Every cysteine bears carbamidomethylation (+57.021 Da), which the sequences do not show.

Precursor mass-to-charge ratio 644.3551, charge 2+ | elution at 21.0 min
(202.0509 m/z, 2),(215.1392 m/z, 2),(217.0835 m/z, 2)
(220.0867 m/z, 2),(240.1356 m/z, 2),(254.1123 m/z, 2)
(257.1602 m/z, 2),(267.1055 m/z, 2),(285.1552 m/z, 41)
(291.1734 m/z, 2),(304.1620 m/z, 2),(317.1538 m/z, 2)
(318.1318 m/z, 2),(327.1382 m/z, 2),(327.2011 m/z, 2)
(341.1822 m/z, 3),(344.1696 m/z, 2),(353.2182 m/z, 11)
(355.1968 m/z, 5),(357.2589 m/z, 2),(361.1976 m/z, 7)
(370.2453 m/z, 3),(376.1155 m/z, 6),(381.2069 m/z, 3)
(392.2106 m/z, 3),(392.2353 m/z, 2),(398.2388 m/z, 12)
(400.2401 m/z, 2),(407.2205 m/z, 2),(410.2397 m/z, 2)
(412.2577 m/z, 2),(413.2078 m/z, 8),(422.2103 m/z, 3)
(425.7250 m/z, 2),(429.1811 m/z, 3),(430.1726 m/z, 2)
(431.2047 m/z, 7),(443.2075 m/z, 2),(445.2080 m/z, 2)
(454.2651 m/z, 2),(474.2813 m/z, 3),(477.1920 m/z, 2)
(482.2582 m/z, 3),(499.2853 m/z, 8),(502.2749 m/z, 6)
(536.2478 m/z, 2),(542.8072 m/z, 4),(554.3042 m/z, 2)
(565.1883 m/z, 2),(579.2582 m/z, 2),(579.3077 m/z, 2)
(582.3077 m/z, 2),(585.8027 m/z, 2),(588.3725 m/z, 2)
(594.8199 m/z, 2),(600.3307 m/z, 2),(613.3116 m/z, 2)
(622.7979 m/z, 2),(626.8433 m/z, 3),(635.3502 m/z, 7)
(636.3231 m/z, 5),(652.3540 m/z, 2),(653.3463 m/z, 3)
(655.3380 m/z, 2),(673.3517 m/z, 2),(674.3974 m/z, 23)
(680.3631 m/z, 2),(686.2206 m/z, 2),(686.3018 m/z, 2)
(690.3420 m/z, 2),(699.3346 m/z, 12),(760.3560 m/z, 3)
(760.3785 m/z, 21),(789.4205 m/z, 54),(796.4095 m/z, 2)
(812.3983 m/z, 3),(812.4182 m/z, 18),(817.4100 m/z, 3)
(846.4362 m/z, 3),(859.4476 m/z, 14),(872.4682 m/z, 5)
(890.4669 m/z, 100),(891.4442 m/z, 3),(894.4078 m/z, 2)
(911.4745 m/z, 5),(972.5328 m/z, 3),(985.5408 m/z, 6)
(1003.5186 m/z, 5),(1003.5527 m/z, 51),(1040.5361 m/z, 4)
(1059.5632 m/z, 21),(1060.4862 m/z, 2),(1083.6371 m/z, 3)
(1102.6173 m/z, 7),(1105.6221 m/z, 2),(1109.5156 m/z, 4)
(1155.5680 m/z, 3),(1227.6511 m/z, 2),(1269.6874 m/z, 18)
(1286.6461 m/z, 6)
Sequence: ANVLTN(deam)SLLWR - confident
Molecular formula: C58H94N16O17; Calculated monoisotopic mass: 1286.6983 Da; Intensity explained: 55%; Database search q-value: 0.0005; Protein match: 3-isopropylmalate dehydrogenase (leuB, B2UQ84); Protein positions: 197-207; Measured neutral mass: 1286.696 Da
Peak assignments:
y2+ 361.20
y3+ 474.28
y5+ 674.40
y6+ 789.42
y7+ 890.47
y8+ 1003.55
y8++ 502.27
y9+ 1102.62
b3+ 285.16
b4+ 398.24
b5+ 499.29
y2-NH3+ 344.17
y7-H2O+ 872.47
y8-H2O+ 985.54
y9-H2O++ 542.81
y10-NH3++ 600.33
b4-NH3+ 381.21
b5-NH3+ 482.26
b8-H2O+ 796.41
a3+ 257.16
a4+ 370.25
precursor-H2O++ 635.35
internal-LT 215.14
internal-NVL 327.20

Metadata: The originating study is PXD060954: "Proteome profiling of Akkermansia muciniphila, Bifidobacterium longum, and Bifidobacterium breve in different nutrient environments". Sample species: Akkermansia muciniphila ATCC BAA-835. Experimental condition: strain: ATCC BAA-835; treatment: monoculture; medium: BHI base medium; material: cell pellet; time: 24 h. Proteolytic enzyme: trypsin. MS/MS acquired on timsTOF Pro.